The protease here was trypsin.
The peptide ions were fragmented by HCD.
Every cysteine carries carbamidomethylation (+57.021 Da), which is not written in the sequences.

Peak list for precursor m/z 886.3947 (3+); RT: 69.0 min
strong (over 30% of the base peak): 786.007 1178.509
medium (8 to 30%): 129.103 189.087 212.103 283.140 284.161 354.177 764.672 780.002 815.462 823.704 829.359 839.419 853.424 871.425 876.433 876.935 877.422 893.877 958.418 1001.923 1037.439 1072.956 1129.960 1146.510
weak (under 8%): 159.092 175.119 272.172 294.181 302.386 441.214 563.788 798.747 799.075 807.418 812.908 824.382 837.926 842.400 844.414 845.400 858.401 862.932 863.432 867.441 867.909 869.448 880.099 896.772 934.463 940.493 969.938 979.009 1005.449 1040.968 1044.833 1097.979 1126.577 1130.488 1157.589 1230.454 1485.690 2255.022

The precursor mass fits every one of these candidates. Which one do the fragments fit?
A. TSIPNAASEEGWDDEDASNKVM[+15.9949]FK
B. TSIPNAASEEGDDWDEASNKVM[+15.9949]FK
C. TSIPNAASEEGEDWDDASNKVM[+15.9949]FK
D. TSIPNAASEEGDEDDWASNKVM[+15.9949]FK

Option D. Match counts for b and y ions: 14 for A, 15 for B, 14 for C and 17 for D.

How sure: secure
Fragment matches: 129.103 = y1-H2O, 159.092 = Imm-W, 189.087 = b2, 283.140 = PNA internal, 284.161 = b3-H2O, 294.181 = y2, 354.177 = PNAA internal, 441.214 = y3, 563.788 = y9(2+), 786.007 = y21(3+), 823.704 = y22(3+), 829.359 = y14(2+), 869.448 = y7, 871.425 = b9, 893.877 = y15(2+), 940.493 = y8, 958.418 = y16(2+), 1001.923 = y17(2+), 1037.439 = y18(2+), 1072.956 = y19(2+), 1097.979 = y20-CH4SO(2+), 1126.577 = y9, 1129.960 = y20(2+), 1146.510 = y21-CH4SO(2+), 1178.509 = y21(2+), 1485.690 = y12